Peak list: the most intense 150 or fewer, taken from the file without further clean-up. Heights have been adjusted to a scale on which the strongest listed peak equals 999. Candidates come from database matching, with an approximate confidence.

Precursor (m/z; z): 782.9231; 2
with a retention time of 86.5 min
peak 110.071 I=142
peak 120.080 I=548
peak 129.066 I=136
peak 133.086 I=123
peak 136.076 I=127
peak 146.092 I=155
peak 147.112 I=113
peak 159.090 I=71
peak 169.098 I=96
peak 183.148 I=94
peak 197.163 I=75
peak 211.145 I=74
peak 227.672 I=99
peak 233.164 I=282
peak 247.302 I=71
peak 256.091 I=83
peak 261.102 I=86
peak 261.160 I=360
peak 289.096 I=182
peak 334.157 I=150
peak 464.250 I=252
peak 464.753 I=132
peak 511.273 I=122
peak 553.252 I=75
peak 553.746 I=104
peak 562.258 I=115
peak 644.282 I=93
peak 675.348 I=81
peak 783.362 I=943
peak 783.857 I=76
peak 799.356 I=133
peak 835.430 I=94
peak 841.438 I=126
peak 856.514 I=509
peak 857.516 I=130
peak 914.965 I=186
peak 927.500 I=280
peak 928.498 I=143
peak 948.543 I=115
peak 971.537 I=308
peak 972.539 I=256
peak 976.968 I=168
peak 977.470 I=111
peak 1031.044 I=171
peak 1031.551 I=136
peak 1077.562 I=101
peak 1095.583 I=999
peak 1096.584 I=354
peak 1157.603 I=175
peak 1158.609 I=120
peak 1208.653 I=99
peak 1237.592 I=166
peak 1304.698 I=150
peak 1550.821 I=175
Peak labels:
- 120.080: imm. F
- 856.514: y8
- 261.160: b2
- 971.537: y9
- 233.164: a2
- 972.539: y9 13C
- 1157.603: y10
- 1304.698: y11
- 857.516: y8 13C
- 1158.609: y10 13C
- 147.112: y1
- 159.090: imm. W
Assignment: FLFWDPSLLEAVK (0.90)
Modified residues: none | Chemical formula: C78H113N15O19 | Theoretical neutral mass: 1563.8337 Da | Precursor mass error: -1.3 ppm | Cleavages seen: 5 of 12 | Precursor neutral mass: 1563.832 Da | Order taken from the database: F1-L2, P6-V12

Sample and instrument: Taxonomy: Homo sapiens. Conditions of this sample: material: colon biopsy tissue; clinical group: severe ulcerative colitis; treatment: none (no infliximab history). Protein cleavage by trypsin. MS2 spectra: HCD, acquired on Orbitrap Exploris 480.